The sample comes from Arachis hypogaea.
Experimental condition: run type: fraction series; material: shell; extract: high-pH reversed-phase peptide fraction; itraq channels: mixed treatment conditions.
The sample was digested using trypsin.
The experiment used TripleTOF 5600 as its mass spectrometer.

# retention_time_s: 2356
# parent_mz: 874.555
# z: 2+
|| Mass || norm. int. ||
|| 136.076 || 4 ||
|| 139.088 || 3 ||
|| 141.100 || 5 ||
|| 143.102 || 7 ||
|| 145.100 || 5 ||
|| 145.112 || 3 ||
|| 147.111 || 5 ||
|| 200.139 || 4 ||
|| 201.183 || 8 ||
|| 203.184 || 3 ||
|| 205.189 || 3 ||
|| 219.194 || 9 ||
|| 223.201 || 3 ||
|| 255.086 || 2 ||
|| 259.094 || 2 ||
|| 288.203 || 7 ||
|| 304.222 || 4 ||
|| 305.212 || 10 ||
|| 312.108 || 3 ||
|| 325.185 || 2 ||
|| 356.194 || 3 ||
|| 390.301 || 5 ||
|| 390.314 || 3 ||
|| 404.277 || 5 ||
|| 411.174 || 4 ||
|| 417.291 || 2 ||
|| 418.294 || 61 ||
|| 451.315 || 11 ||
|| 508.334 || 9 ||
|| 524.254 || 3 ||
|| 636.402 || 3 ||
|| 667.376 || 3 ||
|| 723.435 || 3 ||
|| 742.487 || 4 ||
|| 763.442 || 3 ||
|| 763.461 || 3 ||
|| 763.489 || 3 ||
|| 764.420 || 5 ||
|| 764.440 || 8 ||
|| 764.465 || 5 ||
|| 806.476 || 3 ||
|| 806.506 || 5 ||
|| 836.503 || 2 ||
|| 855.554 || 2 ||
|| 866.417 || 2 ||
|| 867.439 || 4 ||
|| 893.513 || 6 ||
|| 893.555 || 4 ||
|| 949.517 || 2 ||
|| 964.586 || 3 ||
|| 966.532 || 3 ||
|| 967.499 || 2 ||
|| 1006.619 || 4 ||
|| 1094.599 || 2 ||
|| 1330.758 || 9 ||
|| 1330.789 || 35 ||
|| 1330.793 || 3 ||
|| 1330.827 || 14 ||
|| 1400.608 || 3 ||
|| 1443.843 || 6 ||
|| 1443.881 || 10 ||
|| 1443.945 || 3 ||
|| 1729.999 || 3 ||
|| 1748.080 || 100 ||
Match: (+304.21)-LPNLLSGLQGK(+304.21) - 99%
Modifications: an iTRAQ 8-plex tag on the N-terminus and an iTRAQ 8-plex tag on K11 | Elemental formula: C65[13C]14H138N20[15N]2O21 | Calculated monoisotopic mass: 1747.0817 Da | Explained intensity: 48% | Bonds covered: 7 of 10 | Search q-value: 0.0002 | Stretches of unproven order: P2-L4, G7-L8
Marked peaks: intact tag = 305.212, internal PNL = 325.185, internal GLQG = 356.194, a1 = 390.301, b1 = 418.294, y1 = 451.315, y2 = 508.334, y3 = 636.402, b4 = 742.487, y5 = 806.506, b5 = 855.554, y7 = 1006.619, y10 = 1330.793, parent = 1748.080